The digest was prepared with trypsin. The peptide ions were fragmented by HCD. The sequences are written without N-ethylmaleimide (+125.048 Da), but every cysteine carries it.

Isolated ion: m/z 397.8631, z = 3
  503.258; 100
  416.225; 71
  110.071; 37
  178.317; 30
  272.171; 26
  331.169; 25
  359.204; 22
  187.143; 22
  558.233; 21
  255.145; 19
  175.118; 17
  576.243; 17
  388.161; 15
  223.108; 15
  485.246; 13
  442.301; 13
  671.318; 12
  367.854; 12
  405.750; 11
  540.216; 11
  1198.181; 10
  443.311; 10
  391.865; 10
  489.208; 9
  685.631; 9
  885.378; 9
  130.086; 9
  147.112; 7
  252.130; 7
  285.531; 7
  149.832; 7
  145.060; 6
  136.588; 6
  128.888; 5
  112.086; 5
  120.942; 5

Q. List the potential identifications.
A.
- SYHTSLSGSPR	0.99

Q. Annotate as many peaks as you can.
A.
y1 175.118
y2 272.171
y2^2 136.588
y3 359.204
y4 416.225
y5 503.258
y5^2 252.130
b3 388.161
b4 489.208
b5 576.243
y2-NH3 255.145
y5-H2O 485.246
b5-H2O 558.233
b6-H2O 671.318
a2 223.108
precursor-H2O^3 391.865
int. SG 145.060
H immonium 110.071
R-NH3 immonium 112.086